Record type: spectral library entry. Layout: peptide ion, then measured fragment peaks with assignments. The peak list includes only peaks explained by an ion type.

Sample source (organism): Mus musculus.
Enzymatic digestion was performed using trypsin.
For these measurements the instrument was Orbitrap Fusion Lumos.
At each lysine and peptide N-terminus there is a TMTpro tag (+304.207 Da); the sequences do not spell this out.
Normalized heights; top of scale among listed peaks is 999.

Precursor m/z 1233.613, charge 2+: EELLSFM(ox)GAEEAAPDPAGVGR
175.118 45 "y1", 226.118 22 "internal-PAG", 305.214 48 "intact tag", 388.230 35 "y4", 406.261 31 "a1", 434.256 94 "b1"
535.301 35 "a2", 539.291 19 "y6-17", 556.319 999 "y6", 563.298 129 "b2", 648.388 48 "a3", 676.383 139 "b3"
768.397 48 "y8", 789.466 176 "b4", 839.435 33 "y9", 858.485 26 "b5-18", 876.495 78 "b5", 910.477 43 "y10"
1005.555 77 "b6-18", 1023.566 35 "b6", 1039.515 36 "y11", 1106.598 29 "b7-64", 1168.555 36 "y12", 1296.608 31 "y14"
1298.665 26 "b9", 1613.758 63 "y17-64", 1634.816 22 "b13-64"
Conf.: 99%

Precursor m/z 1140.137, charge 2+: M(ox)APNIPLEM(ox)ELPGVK
211.143 25 "internal-IP", 212.103 30 "internal-PN", 305.214 99 "intact tag", 325.186 33 "internal-PNI", 340.186 56 "internal-PLE", 451.319 347 "y1"
452.249 197 "b1", 459.287 205 "b2-64", 487.220 25 "internal-PLEM(ox)", 495.291 74 "a2", 523.286 189 "b2", 550.387 48 "y2"
607.409 63 "y3", 616.264 63 "internal-PLEM(ox)E", 670.383 175 "b4-64", 704.462 999 "y4", 729.346 45 "internal-PLEM(ox)EL", 734.381 143 "b4"
783.466 305 "b5-64", 817.545 102 "y5", 819.469 95 "a5", 847.465 284 "b5", 946.587 32 "y6", 993.605 30 "b7-64"
1029.621 45 "y7-64", 1122.644 42 "b8-64", 1158.661 39 "y8-64", 1368.803 112 "y10-64", 1432.802 58 "y10"
Conf.: 99%

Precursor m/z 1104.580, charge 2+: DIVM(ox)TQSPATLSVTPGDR
175.118 409 "y1", 270.144 73 "internal-PAT", 305.214 173 "intact tag", 384.189 76 "internal-QSPA", 420.241 999 "b1", 427.193 219 "y4-17"
444.219 420 "y4", 505.330 222 "a2", 528.240 143 "y5-17", 533.325 617 "b2", 545.269 168 "y5", 604.398 376 "a3"
632.393 596 "b3", 644.334 77 "y6", 715.428 67 "b4-64", 731.367 212 "y7", 779.431 113 "b4", 816.478 86 "b5-64"
844.450 174 "y8", 944.536 172 "b6-64", 945.499 125 "y9", 1031.570 164 "b7-64", 1095.570 167 "b7", 1113.587 501 "y11"
1200.617 315 "y12", 1311.653 111 "y13-17", 1328.683 327 "y13", 1412.706 103 "y14-17", 1429.726 242 "y14", 1512.768 413 "y15-64"
1611.826 231 "y16-64", 1724.909 214 "y17-64"
Conf.: 99%

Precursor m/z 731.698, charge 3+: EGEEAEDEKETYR
136.075 229 "immonium Y", 158.092 121 "y1-17", 175.119 973 "y1", 305.214 546 "intact tag", 316.114 105 "internal-GEE", 321.156 157 "y2-17"
338.182 228 "y2", 406.262 243 "a1", 434.257 999 "b1", 439.230 740 "y3", 568.273 220 "y4", 592.326 113 "a3"
620.321 547 "b3", 721.368 123 "a4", 722.867 117 "y9^2", 749.365 670 "b4", 820.400 332 "b5", 880.419 212 "y12^2"
1000.575 243 "y5", 1064.469 540 "b7", 1129.616 762 "y6", 1193.519 133 "b8", 1244.644 394 "y7", 1373.685 127 "y8"
1573.766 159 "y10", 1625.811 128 "b9", 1754.860 142 "b10"
Conf.: 99%

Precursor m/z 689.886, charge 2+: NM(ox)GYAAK
305.215 528 "intact tag", 391.263 612 "a1", 419.258 711 "b1", 451.320 999 "y1", 502.295 150 "b2-64", 522.358 625 "y2"
559.316 260 "b3-64", 593.395 689 "y3", 623.315 107 "b3", 722.382 386 "b4-64", 756.460 224 "y4", 758.386 105 "a4"
786.381 220 "b4", 793.420 470 "b5-64", 813.480 521 "y5", 857.421 207 "b5", 864.456 430 "b6-64", 896.518 341 "y6-64"
928.456 129 "b6"
Conf.: 99%

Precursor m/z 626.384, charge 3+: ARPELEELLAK
227.103 63 "internal-PE", 266.679 67 "b2^2", 305.214 148 "intact tag", 376.251 60 "b1", 451.319 848 "y1", 515.323 69 "b2-17"
522.357 611 "y2", 556.797 68 "b7-17^2", 635.440 286 "y3", 741.421 117 "b4-17", 748.525 148 "y4", 758.449 95 "b4"
877.568 59 "y5", 983.548 78 "b6-17", 1000.577 105 "b6", 1101.618 239 "a7", 1112.583 86 "b7-17", 1129.616 999 "b7"
1214.699 237 "a8", 1242.699 789 "b8", 1327.785 201 "y9-18", 1355.782 464 "b9", 1398.820 193 "a10", 1426.819 360 "b10"
Conf.: 99%